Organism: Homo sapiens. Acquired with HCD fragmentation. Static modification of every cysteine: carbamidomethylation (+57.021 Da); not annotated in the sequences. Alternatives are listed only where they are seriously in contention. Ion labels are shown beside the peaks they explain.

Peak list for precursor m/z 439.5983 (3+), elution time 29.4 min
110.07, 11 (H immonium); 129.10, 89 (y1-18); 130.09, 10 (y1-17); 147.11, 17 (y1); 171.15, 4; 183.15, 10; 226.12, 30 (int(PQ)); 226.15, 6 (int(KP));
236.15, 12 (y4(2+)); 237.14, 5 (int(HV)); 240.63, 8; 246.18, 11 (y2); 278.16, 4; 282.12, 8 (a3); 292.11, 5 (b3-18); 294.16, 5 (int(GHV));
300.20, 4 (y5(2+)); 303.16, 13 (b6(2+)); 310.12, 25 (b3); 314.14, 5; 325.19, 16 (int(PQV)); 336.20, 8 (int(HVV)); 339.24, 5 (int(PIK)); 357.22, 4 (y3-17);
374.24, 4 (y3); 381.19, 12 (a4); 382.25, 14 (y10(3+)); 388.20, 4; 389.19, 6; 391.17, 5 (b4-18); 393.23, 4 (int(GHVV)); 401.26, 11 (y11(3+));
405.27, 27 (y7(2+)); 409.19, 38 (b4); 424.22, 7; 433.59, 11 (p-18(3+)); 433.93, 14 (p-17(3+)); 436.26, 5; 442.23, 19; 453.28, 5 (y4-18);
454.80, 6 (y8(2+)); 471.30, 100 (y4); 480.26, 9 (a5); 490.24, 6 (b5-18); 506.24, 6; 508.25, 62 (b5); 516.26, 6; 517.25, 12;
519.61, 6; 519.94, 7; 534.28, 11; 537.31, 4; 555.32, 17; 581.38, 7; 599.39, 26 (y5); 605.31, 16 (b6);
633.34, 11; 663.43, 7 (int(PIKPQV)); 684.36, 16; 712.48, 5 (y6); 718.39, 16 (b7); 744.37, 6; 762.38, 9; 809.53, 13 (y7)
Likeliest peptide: N[+0.9840]GHVVPIKPQVK 0.99
PTMs: deamidation on N1
Molecular formula: C60H101N17O16
Mass error: +9.0 ppm
Matched intensity: 78%
Bonds covered: 11 of 11
Source protein: Mitotic interactor and substrate of PLK1 (MISP, Q8IVT2)
Residues: 241-252
Protein's organism: Homo sapiens